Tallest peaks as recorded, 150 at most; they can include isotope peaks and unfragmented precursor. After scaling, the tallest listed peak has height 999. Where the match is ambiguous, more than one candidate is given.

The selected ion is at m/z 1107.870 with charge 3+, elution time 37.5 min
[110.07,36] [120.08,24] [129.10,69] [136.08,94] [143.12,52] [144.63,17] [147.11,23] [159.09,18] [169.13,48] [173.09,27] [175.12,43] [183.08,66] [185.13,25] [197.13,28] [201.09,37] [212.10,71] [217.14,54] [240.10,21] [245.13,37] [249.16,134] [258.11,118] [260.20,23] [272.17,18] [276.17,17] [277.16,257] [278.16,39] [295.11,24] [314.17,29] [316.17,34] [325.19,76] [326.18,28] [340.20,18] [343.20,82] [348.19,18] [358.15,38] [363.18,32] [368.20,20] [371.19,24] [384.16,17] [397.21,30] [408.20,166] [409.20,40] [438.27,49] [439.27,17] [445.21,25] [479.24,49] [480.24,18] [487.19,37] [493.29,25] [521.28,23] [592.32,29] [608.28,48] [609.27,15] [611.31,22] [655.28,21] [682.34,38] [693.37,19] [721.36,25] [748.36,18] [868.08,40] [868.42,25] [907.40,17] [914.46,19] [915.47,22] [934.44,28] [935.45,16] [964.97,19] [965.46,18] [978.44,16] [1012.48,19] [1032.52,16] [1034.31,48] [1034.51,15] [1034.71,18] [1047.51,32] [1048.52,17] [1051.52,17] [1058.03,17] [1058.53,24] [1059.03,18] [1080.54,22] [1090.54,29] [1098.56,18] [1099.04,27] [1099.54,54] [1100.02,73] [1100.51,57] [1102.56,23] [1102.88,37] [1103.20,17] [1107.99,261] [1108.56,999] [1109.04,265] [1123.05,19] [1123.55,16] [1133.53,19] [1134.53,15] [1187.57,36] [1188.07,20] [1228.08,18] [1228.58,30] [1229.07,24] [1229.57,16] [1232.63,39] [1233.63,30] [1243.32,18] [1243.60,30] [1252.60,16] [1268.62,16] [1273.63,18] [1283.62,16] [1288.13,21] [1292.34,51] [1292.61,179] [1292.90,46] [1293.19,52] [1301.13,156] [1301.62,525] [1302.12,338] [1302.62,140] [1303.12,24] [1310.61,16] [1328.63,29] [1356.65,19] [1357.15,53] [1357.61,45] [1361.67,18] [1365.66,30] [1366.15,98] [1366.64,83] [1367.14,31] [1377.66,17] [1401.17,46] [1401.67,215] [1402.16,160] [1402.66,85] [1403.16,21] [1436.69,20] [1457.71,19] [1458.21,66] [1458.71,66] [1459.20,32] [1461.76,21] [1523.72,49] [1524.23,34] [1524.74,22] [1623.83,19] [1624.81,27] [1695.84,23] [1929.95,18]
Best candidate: LYMIAEPMEESVYAAYVEGKLHDEDYKK
Confidence: 90%
Close rivals: none
Modified residues: none; Molecular formula: C150H225N33O48S2; Calculated mass: 3320.5621 Da; Intensity explained: 26%; Source protein: Elongation factor 2 (fusA, Q6LXI2); Position in protein: 491-518; Precursor neutral mass: 3320.588 Da; Residues the ladder does not order: L1-Y2, M8-E10, S11-V12, Y13-A15, Y16-V17, G19-K20, H22-D23, E24-D25, Y26-K27
Peak annotations: b2 at 277.16, y22-NH3++ at 1292.61, b3 at 408.20, y22++ at 1301.13, a2 at 249.16, imm. Y at 136.08, y1-H2O at 129.10, y23-NH3++ at 1357.15, internal-YMIA at 479.24, y3 at 438.27, y24++ at 1401.17, b3 M+1 at 409.20, y10 at 1232.63, b2 M+1 at 278.16, y5 at 682.34, internal-EPM at 358.15, internal-EPME at 487.19, imm. H at 110.07, internal-MIA at 316.17, y8 at 1047.51, y21-H2O++ at 1243.60, y10 M+1 at 1233.63, y23++ at 1365.66, b5 at 592.32, internal-IAE at 314.17, y7 at 934.44, internal-MIAE at 445.21, a4 at 493.29, b6 at 721.36, y18++ M+1 at 1058.53, y1 at 147.11, b4 at 521.28, y25++ at 1457.71, y23-H2O++ at 1356.65, y13 at 1623.83, a6 at 693.37, y16++ at 964.97, internal-YMIA M+1 at 480.24, y18++ M+2 at 1059.03, y11 at 1361.67, y8 M+1 at 1048.52, y18++ at 1058.03, y21++ at 1252.60

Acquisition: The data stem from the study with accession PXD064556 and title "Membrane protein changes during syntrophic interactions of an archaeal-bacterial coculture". The study covers Nitratidesulfovibrio vulgaris str. Hildenborough and Methanococcus maripaludis S2. Experimental condition: material: whole cells; medium: CCMA medium, anaerobic, 37 °C; time: stationary phase. The digesting enzyme was trypsin. Mass spectrometer Orbitrap Exploris 480, fragmentation HCD.